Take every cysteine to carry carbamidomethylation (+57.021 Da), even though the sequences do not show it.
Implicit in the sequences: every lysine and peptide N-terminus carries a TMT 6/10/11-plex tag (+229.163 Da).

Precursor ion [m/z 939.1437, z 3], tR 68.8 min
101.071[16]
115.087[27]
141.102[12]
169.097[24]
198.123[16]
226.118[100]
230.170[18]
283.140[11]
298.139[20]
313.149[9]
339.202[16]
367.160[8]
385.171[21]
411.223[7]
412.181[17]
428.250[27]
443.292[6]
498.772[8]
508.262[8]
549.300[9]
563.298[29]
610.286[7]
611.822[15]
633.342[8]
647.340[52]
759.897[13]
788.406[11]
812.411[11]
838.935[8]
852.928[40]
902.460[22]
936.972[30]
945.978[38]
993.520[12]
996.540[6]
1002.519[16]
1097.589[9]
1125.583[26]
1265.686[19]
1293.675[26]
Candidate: GRPQEAGAEPAPQGEVSLPAESPQLA (highly likely, 90%)
Modifications: only the fixed ones
Elemental formula: C118[13C]4H196N33[15N]O42
Error: -9.2 ppm
Explained intensity: 91%
Backbone bonds with an ion: 12 of 25
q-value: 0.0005
Neutral mass: 2814.409 Da
Specificity: one end was not made by the enzyme
Order not fixed by the main ion series: G1-R2, P3-A8, P12-Q13, P19-S22, P23-A26
Annotated peaks: {"101.071": "imm. Q", "141.102": "int PA-CO", "169.097": "int PA", "198.123": "int PQ-CO", "226.118": "int PQ", "230.170": "tag ion", "283.140": "int PQG", "298.139": "int AEP", "313.149": "int SPQ", "339.202": "int PQL", "385.171": "int PAES", "411.223": "y4-NH3", "412.181": "int PQGE", "428.250": "y4", "443.292": "b2", "498.772": "b8^2", "563.298": "b9^2", "610.286": "int PAESPQ", "611.822": "b10^2", "647.340": "b11^2", "759.897": "b13^2", "788.406": "b14^2", "812.411": "y8", "852.928": "b15^2", "902.460": "b16^2", "936.972": "b17-H2O^2", "945.978": "b17^2", "993.520": "b18-H2O^2", "996.540": "b8", "1002.519": "b18^2", "1097.589": "a9", "1125.583": "b9", "1265.686": "a11", "1293.675": "b11"}

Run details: Taxon: Bos taurus. Conditions of this sample: strain: Holstein; material: blood plasma. Protease: trypsin. The instrument in this experiment was Q Exactive Plus.